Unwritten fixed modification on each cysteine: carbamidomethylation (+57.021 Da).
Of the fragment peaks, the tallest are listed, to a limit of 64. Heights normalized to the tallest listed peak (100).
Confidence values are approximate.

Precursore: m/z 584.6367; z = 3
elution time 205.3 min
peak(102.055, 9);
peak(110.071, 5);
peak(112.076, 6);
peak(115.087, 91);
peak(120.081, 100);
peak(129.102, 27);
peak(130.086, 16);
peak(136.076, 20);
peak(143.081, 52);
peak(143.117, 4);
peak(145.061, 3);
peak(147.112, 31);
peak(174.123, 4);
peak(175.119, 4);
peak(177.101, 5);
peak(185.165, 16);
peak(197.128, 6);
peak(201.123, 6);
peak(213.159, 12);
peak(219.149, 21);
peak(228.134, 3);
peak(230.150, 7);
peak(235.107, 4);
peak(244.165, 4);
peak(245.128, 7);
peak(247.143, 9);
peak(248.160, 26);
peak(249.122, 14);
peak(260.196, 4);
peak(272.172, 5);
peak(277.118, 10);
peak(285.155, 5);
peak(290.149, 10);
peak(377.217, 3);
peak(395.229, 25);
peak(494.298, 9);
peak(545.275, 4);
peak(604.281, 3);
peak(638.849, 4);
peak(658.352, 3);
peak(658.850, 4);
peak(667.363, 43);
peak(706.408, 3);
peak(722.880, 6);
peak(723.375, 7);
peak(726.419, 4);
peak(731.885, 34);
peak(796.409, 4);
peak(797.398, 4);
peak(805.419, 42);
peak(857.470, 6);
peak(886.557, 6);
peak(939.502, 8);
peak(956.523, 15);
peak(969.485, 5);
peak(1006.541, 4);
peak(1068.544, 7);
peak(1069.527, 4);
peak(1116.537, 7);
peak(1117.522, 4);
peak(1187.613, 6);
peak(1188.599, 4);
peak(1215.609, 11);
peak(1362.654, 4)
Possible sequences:
* (+43.01)-VFEGNRPTNSIVFTK: 99%
Modifications: carbamylation on the N-terminus
Explained intensity: 76%
Bond coverage: 8 of 14
From protein: Glucose-6-phosphate isomerase (GPI, P06744)
Observed mass: 1750.888 Da
Fragment matches: 120.081 (imm F), 115.087 (a1), 143.081 (b1), 667.363 (y12 2+), 805.419 (y14 2+), 731.885 (y13 2+), 147.112 (y1), 129.102 (y1-H2O), 248.160 (y2), 395.229 (y3), 219.149 (internal VF-CO), 185.165 (internal IV-CO), 130.086 (y1-NH3), 249.122 (internal FT), 213.159 (internal IV), 277.118 (internal FE), 290.149 (b2), 247.143 (internal VF), 102.055 (imm E), 494.298 (y4), 723.375 (y13-NH3 2+), 230.150 (y2-H2O), 201.123 (internal SI), 722.880 (y13-H2O 2+), 796.409 (y14-H2O 2+), 658.850 (y12-NH3 2+), 638.849 (y11 2+), 377.217 (y3-H2O), 658.352 (y12-H2O 2+)

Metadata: The sample was taken from Homo sapiens. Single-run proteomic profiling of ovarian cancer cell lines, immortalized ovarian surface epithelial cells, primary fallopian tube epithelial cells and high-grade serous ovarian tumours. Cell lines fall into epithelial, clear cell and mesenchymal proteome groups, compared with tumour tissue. Experimental condition: material: cell line; strain: TYKNUCP. The sample was digested using trypsin. The data were collected using HCD fragmentation.